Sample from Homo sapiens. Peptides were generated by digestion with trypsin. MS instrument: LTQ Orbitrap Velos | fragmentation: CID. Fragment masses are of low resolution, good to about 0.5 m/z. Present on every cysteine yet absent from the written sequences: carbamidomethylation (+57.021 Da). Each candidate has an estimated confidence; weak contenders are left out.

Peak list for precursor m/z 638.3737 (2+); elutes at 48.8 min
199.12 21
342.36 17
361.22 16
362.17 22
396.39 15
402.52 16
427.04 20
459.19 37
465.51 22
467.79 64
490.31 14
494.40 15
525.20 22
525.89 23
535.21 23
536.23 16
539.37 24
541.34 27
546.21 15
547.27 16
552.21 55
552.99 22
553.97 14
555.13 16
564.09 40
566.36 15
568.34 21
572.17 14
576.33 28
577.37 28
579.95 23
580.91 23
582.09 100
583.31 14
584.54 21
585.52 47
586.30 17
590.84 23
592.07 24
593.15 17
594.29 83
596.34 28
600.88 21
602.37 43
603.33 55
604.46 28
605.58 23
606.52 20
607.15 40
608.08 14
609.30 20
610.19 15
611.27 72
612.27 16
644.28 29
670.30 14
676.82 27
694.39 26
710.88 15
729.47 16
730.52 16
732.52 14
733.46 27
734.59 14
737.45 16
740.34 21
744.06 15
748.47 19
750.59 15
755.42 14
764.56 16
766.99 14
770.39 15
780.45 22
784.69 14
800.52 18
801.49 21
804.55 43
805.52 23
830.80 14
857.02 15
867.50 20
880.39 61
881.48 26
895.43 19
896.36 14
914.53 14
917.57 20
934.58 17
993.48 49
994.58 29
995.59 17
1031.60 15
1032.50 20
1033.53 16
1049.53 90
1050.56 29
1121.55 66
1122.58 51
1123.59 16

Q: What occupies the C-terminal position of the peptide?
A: Residue: lysine (K).

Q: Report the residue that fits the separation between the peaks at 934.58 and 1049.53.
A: They sit 114.95 apart, and that matches aspartate (D) (residue mass 115.03).

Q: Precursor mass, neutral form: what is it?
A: It comes to 1274.733 Da, via (m/z − 1.00728) × 2.

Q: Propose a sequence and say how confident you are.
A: IIDSVR(+10)GELQK(+8)
Probability: 0.99

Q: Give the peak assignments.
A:
ion	m/z
y5 or y10(2+)	582.09
y9	1049.53
b10	1121.55
y8(2+)	467.79
b8	880.39
b10+i	1122.58
b9	993.48
y9+i	1050.56
b9+i	994.58
b6	694.39
b8+i	881.48
y4 or y9(2+)	525.20
a2	199.12
y9-NH3	1032.50
y6	748.47
y8	934.58
y9-NH3+i	1033.53

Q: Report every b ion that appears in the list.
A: b6, b8, b9 and b10.